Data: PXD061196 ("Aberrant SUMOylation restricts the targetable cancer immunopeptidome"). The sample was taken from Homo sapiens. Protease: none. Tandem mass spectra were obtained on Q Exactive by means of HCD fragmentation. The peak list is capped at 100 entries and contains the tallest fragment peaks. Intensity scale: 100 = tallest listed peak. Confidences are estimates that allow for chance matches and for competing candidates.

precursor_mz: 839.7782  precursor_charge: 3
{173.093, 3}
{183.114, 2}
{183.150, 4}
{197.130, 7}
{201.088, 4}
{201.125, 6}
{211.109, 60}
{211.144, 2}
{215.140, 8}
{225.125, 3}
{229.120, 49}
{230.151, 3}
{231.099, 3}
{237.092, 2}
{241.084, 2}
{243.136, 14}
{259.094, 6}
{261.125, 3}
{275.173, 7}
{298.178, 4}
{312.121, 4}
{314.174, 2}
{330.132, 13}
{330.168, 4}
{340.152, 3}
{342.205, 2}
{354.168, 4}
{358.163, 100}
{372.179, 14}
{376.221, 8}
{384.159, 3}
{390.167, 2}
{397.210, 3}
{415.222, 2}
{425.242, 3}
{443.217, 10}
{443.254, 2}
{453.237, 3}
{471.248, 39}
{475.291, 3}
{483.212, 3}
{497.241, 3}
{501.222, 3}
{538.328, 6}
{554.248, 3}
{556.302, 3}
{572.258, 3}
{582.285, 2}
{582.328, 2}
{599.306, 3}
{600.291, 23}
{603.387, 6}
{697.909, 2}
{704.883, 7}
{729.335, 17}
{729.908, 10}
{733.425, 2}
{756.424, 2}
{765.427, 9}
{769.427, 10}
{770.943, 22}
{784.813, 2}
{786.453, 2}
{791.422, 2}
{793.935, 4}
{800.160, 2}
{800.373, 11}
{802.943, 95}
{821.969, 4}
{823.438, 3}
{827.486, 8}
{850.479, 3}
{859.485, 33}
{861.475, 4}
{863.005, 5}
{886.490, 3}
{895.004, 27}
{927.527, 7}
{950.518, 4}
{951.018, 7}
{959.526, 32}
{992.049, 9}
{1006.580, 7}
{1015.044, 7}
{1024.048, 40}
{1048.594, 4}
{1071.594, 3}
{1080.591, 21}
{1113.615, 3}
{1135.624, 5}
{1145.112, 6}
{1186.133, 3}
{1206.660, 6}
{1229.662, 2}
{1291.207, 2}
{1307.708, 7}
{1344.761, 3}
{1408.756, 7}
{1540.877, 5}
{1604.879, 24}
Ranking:
- [+42.0106]-SVELEEALPVTTAEGM[+15.9949]AKKVTKAG, probability 99%
Chemical formula: C108H185N27O39S
Mass error: +3.3 ppm
Share of listed intensity explained: 89%
Bonds covered: 17 of 23
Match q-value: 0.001
Protein: Histone H1.10 (H1-10, Q92522)
Protein positions: 2-25
Protein's organism: Homo sapiens
Observed mass: 2516.313 Da
Stretches of unproven order: S1-V2, P9-V10, G15-K18, A23-G24
Interpreted peaks:
  173.093 internal-TA
  183.150 internal-LP-CO
  197.130 internal-PV
  201.088 internal-EA
  201.125 a2
  211.109 b2-H2O
  211.144 internal-LP
  215.140 internal-EL-CO
  225.125 internal-EL-H2O
  229.120 b2
  230.151 internal-TK
  231.099 internal-EE-CO
  241.084 internal-EE-H2O
  243.136 internal-EL
  259.094 internal-EE
  275.173 y3
  298.178 internal-PVT
  312.121 internal-EEA-H2O
  314.174 internal-EAL
  330.132 internal-EEA
  330.168 a3
  340.152 b3-H2O
  342.205 internal-VEL
  354.168 internal-ELE-H2O
  358.163 b3
  372.179 internal-ELE
  376.221 y4
  443.217 internal-LEEA
  443.254 a4
  453.237 b4-H2O
  471.248 b4
  475.291 y5
  501.222 internal-ELEE
  582.285 b5-H2O
  599.306 internal-PVTTAE
  600.291 b5
  603.387 y6
  704.883 y14²⁺
  729.335 b6
  770.943 y16-CH4SO²⁺
  793.935 y16-H2O²⁺
  800.373 b7
  802.943 y16²⁺
  827.486 y17-CH4SO²⁺
  850.479 y17-H2O²⁺
  859.485 y17²⁺
  863.005 y18-CH4SO²⁺
  886.490 y18-NH3²⁺
  895.004 y18²⁺
  927.527 y19-CH4SO²⁺
  950.518 y19-H2O²⁺
  951.018 y19-NH3²⁺
  959.526 y19²⁺
  992.049 y20-CH4SO²⁺
  1006.580 y10
  1015.044 y20-H2O²⁺
  1024.048 y20²⁺
  1048.594 y21-CH4SO²⁺
  1071.594 y21-H2O²⁺
  1080.591 y21²⁺
  1135.624 y11
  1145.112 y22²⁺
  1186.133 b22²⁺
  1206.660 y12
  1307.708 y13
  1344.761 y14-CH4SO
  1408.756 y14
  1540.877 y16-CH4SO
  1604.879 y16